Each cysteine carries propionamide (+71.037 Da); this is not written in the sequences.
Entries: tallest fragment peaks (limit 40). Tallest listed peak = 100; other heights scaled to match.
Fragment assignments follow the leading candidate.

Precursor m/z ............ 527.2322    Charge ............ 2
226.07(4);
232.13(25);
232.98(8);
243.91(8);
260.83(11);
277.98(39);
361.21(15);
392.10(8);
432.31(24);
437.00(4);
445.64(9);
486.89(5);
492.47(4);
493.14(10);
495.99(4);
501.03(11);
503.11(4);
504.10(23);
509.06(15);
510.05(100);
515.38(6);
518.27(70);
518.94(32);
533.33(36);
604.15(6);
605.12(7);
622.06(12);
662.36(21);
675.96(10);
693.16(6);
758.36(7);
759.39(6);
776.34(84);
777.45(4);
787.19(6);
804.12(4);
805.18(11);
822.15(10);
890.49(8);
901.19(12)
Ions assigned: y2 232.13, b2 277.98, y3 361.21, b3 392.10, y4 432.31, y8²⁺ 445.64, a4 493.14, b4-H2O 503.11, b4-NH3 504.10, y5-H2O 515.38, parent-H2O²⁺ 518.27, y5 533.33, b5-H2O 604.15, b5-NH3 605.12, b5 622.06, y6 662.36, b6 693.16, y7-H2O 758.36, y7 776.34, y7 13C 777.45, b7-NH3 805.18, b7 822.15, y8 890.49
Interpretation: YNNETAEGR
Confidence: 99%
Close rivals: n/a
Elemental formula: C42H64N14O18
Calculated monoisotopic mass: 1052.4523 Da
Precursor mass error: -2.3 ppm
Source protein: OmpA family protein (Defa_02150, A0ABQ0E4T6)
Order not shown by the fragments: G8-R9

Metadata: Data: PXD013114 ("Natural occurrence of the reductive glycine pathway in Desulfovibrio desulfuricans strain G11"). Material from Desulfovibrio falkowii was analysed. Sample conditions: strain: G11 (DSM 7057); material: cells; medium: heterotrophic (acetate/H2/CO2/sulphate); time: late exponential phase. The protease here was trypsin. Instrument: LTQ Orbitrap; fragmentation: CID. Fragment tolerance: 0.5 m/z.